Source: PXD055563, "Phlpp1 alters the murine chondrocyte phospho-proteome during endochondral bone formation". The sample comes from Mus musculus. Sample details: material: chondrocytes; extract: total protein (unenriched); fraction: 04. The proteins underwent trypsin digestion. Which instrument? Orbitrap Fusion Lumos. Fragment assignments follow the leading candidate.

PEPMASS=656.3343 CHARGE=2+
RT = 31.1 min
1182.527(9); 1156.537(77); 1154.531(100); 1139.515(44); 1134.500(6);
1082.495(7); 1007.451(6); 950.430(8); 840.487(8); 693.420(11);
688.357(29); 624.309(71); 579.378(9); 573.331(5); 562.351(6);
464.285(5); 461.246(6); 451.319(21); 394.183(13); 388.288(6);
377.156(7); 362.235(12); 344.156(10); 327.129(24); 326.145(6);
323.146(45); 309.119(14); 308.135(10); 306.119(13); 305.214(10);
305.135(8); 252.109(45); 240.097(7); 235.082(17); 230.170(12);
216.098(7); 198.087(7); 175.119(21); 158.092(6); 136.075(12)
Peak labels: 175.119 y1+ +R; 461.246 y4+ +SQA; 624.309 y5+ +Y; 950.430 y8+ +PND; 362.235 b1+ +[TMTpro]-G; 573.331 b3+ +PN; 688.357 b4+ +D; 158.092 y1-NH3+; 327.129 int. PND; 136.075 imm. Y; 305.214 cleaved tag
Peptide call: [TMTpro]-GPNDYSQAR
Match probability: 99%
Chemical formula: C49[13C]7H87N15[15N]2O19; Error: +0.1 ppm; Intensity explained: 28%; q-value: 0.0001; Species: Mus musculus; Precursor neutral mass: 1310.654 Da